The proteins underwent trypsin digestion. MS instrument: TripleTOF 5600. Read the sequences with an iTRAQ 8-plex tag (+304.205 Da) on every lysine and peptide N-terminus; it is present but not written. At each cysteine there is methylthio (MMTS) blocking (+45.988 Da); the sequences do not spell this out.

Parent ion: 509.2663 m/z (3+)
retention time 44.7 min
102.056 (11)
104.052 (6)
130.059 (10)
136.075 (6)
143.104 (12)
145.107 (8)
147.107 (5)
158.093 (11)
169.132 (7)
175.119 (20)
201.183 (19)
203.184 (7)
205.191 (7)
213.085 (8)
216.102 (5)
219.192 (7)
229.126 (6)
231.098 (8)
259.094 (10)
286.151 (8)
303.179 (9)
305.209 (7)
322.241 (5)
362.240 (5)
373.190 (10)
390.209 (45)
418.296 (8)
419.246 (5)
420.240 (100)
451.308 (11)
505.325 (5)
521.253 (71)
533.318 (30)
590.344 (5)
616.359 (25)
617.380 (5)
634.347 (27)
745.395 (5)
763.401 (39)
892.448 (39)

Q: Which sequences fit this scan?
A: {"DITEEIMSGAR": 0.99}

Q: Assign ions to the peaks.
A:
mz,ion
102.056,imm. E
104.052,imm. M
158.093,y1-NH3
175.119,y1
213.085,internal-TE-H2O
229.126,y2-NH3
231.098,internal-TE
259.094,internal-EE
286.151,y3-NH3
303.179,y3
373.190,y4-NH3
390.209,y4
420.240,b1
505.325,a2
521.253,y5
533.318,b2
616.359,b3-H2O
745.395,b4-H2O
763.401,b4
892.448,b5

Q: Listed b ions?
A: b1, b2, b4 and b5.